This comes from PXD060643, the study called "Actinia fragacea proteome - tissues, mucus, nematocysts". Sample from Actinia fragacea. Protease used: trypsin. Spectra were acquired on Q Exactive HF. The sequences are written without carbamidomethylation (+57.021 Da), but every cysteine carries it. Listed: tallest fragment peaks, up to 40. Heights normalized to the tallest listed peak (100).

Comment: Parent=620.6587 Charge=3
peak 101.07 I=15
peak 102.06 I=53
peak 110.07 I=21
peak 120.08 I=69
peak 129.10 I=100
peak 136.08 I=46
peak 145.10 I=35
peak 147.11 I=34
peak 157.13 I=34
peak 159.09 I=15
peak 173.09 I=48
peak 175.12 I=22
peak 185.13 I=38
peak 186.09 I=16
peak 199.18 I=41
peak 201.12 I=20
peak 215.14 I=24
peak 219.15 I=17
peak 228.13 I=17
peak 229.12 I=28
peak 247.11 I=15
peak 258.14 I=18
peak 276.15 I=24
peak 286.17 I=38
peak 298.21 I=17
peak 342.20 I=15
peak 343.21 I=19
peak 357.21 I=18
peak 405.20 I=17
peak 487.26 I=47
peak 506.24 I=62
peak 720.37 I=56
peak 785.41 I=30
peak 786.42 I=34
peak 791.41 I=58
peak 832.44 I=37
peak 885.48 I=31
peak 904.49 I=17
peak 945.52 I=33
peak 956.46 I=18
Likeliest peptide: TALINAGGEELATLTEEK - 99%
Mods: none; Monoisotopic mass: 1858.9524 Da; Share of listed intensity explained: 47%; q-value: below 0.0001; Residues whose order the peaks leave open: T1-A2, I4-E10, T13-L14
Annotated peaks:
ion	m/z
imm. E	102.06
y1-H2O	129.10
a2	145.10
y1	147.11
b2	173.09
int AGG	186.09
y2-H2O	258.14
y2	276.15
b3	286.17
int ALI	298.21
y3	405.20
y4	506.24
y6	720.37
y7	791.41
y8	904.49
b10	956.46